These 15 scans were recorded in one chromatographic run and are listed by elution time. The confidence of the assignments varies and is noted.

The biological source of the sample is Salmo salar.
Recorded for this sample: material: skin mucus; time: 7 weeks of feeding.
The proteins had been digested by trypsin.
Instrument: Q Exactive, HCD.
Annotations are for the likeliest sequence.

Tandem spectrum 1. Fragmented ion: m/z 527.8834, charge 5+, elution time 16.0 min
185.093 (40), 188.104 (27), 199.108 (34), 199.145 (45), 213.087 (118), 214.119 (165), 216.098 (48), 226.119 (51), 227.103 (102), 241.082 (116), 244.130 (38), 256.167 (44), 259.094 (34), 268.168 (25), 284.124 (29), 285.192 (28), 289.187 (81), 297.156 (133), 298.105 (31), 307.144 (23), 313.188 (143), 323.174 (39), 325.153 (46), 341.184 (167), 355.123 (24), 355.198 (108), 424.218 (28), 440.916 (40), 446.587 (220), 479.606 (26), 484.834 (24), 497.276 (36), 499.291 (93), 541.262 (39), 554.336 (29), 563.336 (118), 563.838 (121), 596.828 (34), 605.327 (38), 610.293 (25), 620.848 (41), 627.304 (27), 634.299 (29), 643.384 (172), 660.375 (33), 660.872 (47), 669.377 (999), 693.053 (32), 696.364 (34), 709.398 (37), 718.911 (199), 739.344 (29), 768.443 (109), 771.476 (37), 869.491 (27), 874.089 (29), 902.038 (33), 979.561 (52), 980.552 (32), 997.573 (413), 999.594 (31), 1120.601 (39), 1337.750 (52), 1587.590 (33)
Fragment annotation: y3 +AAK at 289.187, y6 +PEK at 643.384, y7 +K at 771.476, y9 +PE at 997.573, y9 2+ at 499.291, y10 2+ +K at 563.336, y11 2+ +D at 620.848, y12 +P at 1337.750, y12 2+ at 669.377, y12 3+ at 446.587, y13 2+ +V at 718.911, y13 3+ at 479.606, y14 2+ +V at 768.443, b2 +NT at 216.098, b6 at 627.304, y6-H2O 2+ at 313.188, y9-H2O at 979.561, y9-NH3 at 980.552, y10-H2O 2+ at 554.336, y12-H2O 2+ at 660.375, y12-NH3 2+ at 660.872, b6-NH3 at 610.293, a2 at 188.104, internal PD-CO at 185.093, internal PE-CO at 199.108, internal VV at 199.145, internal PD at 213.087, internal GGV at 214.119, internal PE at 227.103, internal EE-H2O at 241.082, internal DK at 244.130, internal GVV at 256.167, internal EE at 259.094, internal GPE at 284.124, internal PDK at 341.184, internal KPE at 355.198, internal PEKAA at 497.276, y10 2+ isotope at 563.838
Best match: NTKGPEEEGGVVVPDKPEKPEKAAK selected as M+2
Est. probability: 90%

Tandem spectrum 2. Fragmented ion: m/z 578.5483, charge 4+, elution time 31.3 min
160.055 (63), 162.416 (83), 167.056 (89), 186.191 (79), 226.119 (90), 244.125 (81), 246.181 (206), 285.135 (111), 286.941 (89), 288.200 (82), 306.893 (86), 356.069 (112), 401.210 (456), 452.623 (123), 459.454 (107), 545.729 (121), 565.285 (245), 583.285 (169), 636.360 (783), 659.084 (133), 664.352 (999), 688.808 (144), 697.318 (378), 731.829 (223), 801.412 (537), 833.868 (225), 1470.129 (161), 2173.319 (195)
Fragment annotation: y2 +VK at 246.181, b5 at 565.285, b6 +V at 664.352, b7 +H at 801.412, b7 2+ at 401.210, b12 2+ at 697.318, b15 2+ +SAD at 833.868, b12-NH3 2+ at 688.808, b13-H2O 2+ at 731.829, a6 at 636.360, internal HF at 285.135
Best match: RGFGFVHFTDNDSADKAVVVK selected as M+2
Est. probability: 90%

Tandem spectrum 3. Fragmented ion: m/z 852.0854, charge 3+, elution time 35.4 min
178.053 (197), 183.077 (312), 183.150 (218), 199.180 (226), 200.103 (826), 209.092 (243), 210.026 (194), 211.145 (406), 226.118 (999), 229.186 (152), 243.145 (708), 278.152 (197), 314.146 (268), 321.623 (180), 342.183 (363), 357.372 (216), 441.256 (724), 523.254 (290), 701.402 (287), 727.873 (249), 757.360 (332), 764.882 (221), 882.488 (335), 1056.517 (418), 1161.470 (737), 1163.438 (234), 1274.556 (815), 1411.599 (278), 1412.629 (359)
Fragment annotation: y2 +MK at 278.152, y5 +SAS at 523.254, y7 +PH at 757.360, y10 +EDC(cam) at 1161.470, y11 +L at 1274.556, y12 +H at 1411.599, y18 2+ at 1056.517, b2 +AQ at 200.103, b3 +N at 314.146, b8 at 882.488, b2-NH3 at 183.077, internal PL-CO at 183.150, internal PL at 211.145, internal NK at 243.145, internal PLM at 342.183, internal PLMV at 441.256, internal PLMVIF at 701.402
Best match: AQNKPLMVIFHLEDC(cam)PHSASMK selected as M+1
Est. probability: 90%

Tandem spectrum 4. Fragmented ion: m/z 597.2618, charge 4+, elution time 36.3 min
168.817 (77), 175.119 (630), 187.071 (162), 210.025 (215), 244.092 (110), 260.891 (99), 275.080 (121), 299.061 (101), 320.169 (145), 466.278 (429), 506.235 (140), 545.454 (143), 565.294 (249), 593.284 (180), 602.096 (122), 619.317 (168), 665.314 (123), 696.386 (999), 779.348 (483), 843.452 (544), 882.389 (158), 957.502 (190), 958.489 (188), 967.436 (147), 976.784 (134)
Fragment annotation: y1 +R at 175.119, y3 +YK at 466.278, y5 +VM at 696.386, y6 +F at 843.452, y7 +N at 957.502, b2 +DA at 187.071, b4 +YR at 506.235, b5 +L at 619.317, b6 +C(cam) at 779.348, internal QD at 244.092, internal C(cam)N at 275.080, internal YR at 320.169, internal YRLC(cam) at 593.284
Best match: DAYRLC(cam)MQDDC(cam)NFVMYKR selected as M+1
Est. probability: 98%

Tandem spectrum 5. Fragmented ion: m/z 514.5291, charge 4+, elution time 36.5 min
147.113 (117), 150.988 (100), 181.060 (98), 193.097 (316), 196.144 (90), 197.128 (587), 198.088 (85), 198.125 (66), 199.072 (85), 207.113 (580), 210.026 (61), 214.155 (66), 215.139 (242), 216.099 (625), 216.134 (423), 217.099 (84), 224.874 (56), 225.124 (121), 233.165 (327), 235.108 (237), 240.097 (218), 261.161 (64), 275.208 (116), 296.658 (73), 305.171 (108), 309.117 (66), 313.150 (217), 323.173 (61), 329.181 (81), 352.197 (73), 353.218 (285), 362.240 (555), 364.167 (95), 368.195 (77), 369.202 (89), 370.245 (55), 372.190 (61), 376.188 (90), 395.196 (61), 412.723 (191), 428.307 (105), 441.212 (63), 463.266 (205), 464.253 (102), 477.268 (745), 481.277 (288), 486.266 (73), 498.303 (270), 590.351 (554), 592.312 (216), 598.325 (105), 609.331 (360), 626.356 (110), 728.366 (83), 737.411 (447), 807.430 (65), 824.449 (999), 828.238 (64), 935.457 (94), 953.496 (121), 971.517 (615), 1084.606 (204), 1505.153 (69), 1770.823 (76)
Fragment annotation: y1 +K at 147.113, y2 +K at 275.208, y3 +S at 362.240, y4 +D at 477.268, y5 +L at 590.351, y6 +F at 737.411, y7 +S at 824.449, y7 2+ at 412.723, y8 +F at 971.517, y8 2+ at 486.266, y9 +I at 1084.606, y7-NH3 at 807.430, y8-H2O at 953.496, y10-NH3 2+ at 598.325, b2-H2O at 225.124, b3-H2O at 353.218, b4-H2O at 481.277, b5-H2O at 609.331, b5-H2O 2+ at 305.171, b6-H2O 2+ at 369.202, a2 at 215.139, internal QS-H2O at 198.088, internal SK-H2O at 198.125, internal FS-CO at 207.113, internal QS at 216.099, internal SK at 216.134, internal FS-H2O at 217.099, internal IF-CO at 233.165, internal FS at 235.108, internal IF at 261.161, internal SQI at 329.181, internal LKQ at 370.245, internal FLD at 376.188, internal LKQQ at 498.303
Best match: ELKQQQSQIFSFLDSKK selected as M+1
Est. probability: 99%

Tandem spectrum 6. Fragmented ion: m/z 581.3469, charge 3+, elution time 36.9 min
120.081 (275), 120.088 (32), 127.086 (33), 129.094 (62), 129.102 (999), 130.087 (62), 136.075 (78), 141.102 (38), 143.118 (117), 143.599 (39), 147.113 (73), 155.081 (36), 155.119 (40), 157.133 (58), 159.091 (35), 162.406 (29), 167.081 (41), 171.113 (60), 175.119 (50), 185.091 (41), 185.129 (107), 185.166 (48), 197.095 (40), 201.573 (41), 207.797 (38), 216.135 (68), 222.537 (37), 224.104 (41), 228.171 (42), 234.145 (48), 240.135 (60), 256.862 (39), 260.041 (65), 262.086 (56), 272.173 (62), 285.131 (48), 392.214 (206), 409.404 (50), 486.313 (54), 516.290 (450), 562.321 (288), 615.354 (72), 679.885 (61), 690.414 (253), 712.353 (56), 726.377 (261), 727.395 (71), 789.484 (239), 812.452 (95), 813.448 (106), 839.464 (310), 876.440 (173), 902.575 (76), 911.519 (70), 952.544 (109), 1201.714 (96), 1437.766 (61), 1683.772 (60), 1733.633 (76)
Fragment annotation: y1 +K at 147.113, y2 +S at 234.145, y4 +SA at 392.214, y6 +AV at 562.321, y7 +K at 690.414, y8 +V at 789.484, y9 +I at 902.575, y12 +GEL at 1201.714, b8 at 726.377, b9 +L at 839.464, b10 +I at 952.544, y1-H2O at 129.102, y1-NH3 at 130.087, y2-H2O at 216.135, b3-NH3 at 240.135, b3-H2O 2+ at 120.081
Best match: KAGPSVGELIVKAVSASK selected as M+1
Est. probability: 99%

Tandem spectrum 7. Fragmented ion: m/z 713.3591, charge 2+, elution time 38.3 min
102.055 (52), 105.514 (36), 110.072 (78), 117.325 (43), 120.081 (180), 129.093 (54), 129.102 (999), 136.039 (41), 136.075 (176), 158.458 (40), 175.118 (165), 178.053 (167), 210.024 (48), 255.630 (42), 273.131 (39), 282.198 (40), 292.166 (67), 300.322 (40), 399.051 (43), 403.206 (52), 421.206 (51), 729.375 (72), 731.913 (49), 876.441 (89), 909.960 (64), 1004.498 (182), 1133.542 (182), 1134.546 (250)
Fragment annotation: y1 +R at 175.118, y5 at 729.375, y6 +F at 876.441, y7 +Q at 1004.498, y8 +E at 1133.542, b2 +YK at 292.166, b3 +E at 421.206, E immonium at 102.055, F immonium at 120.081, Y immonium at 136.075, y8 isotope at 1134.546
Best match: YKEQFMFLYR selected as M+1
Est. probability: 99%

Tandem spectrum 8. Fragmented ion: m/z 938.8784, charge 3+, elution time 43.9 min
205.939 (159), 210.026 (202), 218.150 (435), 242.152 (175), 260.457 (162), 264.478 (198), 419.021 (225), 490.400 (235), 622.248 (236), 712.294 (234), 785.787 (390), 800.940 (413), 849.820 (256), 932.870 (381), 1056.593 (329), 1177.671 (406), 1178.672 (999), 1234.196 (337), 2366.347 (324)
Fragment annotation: y2 +AK at 218.150, b15 2+ at 800.940, b20 2+ at 1056.593, b22 2+ +LE at 1177.671, b23 2+ +L at 1234.196
Best match: VPAHAVITRPETRGDVVSILLELQAK selected as M+2
Est. probability: 60%

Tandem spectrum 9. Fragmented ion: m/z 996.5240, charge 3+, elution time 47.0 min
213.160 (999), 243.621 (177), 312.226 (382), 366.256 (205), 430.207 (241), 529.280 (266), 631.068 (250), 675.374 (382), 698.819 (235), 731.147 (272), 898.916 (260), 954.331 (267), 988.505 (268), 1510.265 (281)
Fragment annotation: y6 at 675.374, y9 +SPE at 988.505, b2 +VL at 213.160, b3 +V at 312.226, internal PNAF at 430.207, internal PNAFV at 529.280
Best match: VLVINTGGTIGMTYHNNVLSPEPNAFVK selected as M+2
Est. probability: 60%

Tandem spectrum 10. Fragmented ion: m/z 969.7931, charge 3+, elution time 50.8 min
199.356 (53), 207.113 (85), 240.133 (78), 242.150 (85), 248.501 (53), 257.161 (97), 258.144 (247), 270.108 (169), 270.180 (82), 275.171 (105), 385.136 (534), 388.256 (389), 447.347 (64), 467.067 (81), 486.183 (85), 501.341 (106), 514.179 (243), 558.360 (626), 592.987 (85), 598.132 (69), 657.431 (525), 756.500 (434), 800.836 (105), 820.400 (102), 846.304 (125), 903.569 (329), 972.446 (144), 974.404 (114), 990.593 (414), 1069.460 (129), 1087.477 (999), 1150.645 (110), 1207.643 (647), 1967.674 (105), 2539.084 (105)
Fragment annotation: y2 +QK at 275.171, y3 +I at 388.256, y4 +L at 501.341, y5 +G at 558.360, y6 +V at 657.431, y7 +V at 756.500, y8 +F at 903.569, y9 +S at 990.593, y10 +C(cam) at 1150.645, y11 +G at 1207.643, b8 at 972.446, b9 +D at 1087.477, b14 2+ at 800.836, y2-H2O at 257.161, y2-NH3 at 258.144, b9-H2O at 1069.460, internal IQ at 242.150, internal DPG at 270.108, internal VGL at 270.180, internal DDPG at 385.136, internal PGDDE at 514.179
Best match: IKLEEEDDDPGDDEVGC(cam)SFVVGLIQK selected as M+1
Est. probability: 99%

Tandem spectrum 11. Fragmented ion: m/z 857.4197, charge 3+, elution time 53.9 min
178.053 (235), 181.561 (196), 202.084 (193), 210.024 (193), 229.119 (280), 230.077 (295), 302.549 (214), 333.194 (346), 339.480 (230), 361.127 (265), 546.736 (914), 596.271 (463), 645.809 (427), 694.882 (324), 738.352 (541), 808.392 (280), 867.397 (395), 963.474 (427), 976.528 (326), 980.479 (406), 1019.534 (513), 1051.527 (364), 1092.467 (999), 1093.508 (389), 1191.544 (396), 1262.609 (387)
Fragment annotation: y2 +WK at 333.194, y6 at 738.352, y7 +E at 867.397, y8 +L at 980.479, y9 +A at 1051.527, b2 +ND at 230.077, b9 at 1092.467, b9 2+ at 546.736, b10 +V at 1191.544, b10 2+ at 596.271, b11 2+ +V at 645.809, y11-NH3 at 1262.609, a2 at 202.084, internal EV at 229.119
Best match: NDFTSRNQEVVVEALEFGNSWK selected as M+1
Est. probability: 90%

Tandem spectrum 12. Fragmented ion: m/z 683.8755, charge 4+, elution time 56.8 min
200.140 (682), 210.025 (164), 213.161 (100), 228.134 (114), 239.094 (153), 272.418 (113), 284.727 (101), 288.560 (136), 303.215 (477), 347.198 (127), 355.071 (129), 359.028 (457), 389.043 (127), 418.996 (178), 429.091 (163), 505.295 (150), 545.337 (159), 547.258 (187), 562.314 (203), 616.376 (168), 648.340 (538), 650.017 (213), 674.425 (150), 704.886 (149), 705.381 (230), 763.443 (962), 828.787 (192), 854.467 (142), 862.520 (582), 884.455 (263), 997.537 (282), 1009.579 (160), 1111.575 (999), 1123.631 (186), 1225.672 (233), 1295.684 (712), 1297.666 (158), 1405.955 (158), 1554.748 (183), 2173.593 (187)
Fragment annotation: y2 +KR at 303.215, y4 +LE at 545.337, y5 +A at 616.376, y6 +F at 763.443, y7 +V at 862.520, y8 +F at 1009.579, y8 2+ at 505.295, y10 +GG at 1123.631, y10 2+ at 562.314, y12 +GD at 1295.684, y12 2+ at 648.340, y13 2+ +I at 704.886, b2 +NI at 228.134, b7 at 854.467, b10 +AGE at 1111.575, a2 at 200.140, internal IV at 213.161
Best match: NILERLDAGEIVIGDGGFVFALEKR selected as M+1
Est. probability: 99%

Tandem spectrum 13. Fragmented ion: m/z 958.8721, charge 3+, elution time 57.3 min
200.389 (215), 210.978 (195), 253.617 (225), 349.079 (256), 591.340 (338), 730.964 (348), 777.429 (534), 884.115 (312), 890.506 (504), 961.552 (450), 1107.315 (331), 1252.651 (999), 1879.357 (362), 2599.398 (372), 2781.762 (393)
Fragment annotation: y7 at 777.429, y8 +I at 890.506, y9 +A at 961.552, y12 +SGF at 1252.651
Best match: AVLAALKPSTLPSVC(cam)LSGFAITSPAVFR selected as M+1
Est. probability: 60%

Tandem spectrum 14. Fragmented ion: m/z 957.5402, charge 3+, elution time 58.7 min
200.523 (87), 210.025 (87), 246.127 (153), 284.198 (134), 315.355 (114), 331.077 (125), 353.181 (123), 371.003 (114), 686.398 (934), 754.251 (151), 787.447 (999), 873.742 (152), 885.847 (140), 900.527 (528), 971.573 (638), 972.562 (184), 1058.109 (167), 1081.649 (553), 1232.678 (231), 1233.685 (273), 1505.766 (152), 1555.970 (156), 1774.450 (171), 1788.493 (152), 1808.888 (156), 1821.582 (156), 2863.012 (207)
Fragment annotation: y6 at 686.398, y7 +T at 787.447, y8 +I at 900.527, y9 +A at 971.573, y12 +GGF at 1232.678, y14 +C(cam)L at 1505.766, b3 +AVL at 284.198, b11 at 1081.649, y12 isotope at 1233.685
Best match: AVLASLKPSTLPSVC(cam)LGGFAITPPAVFR selected as M+1
Est. probability: 90%

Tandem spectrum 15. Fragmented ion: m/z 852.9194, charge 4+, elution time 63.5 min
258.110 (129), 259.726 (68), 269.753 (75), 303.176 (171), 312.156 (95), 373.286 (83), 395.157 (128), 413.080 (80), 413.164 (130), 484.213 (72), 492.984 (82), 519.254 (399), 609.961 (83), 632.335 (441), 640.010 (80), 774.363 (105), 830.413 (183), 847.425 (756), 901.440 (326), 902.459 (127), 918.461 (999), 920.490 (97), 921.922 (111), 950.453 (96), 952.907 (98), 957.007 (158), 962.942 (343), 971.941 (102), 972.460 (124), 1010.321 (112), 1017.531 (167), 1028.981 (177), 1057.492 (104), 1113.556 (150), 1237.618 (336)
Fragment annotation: y2 +QR at 303.176, y4 +SE at 519.254, y5 +L at 632.335, y7 +NT at 847.425, y8 +A at 918.461, y9 +V at 1017.531, y11 +GY at 1237.618, b16 2+ at 921.922, b18 2+ +TL at 1028.981, b22 3+ at 830.413, y8-NH3 at 901.440, internal QE at 258.110
Best match: GLDEN(deam)KDGKVSFQEYMTLIGYVANTLSEQR selected as M+2
Est. probability: 50%
Next best: GLDENKDGKVSFQEYMTLIGYVANTLSEQR selected as M+3, probability 25%; GLDENKDGKVSFQ(deam)EYMTLIGYVANTLSEQR selected as M+2, probability 15%
The 1 Da shift has two readings: isotope or deamidation.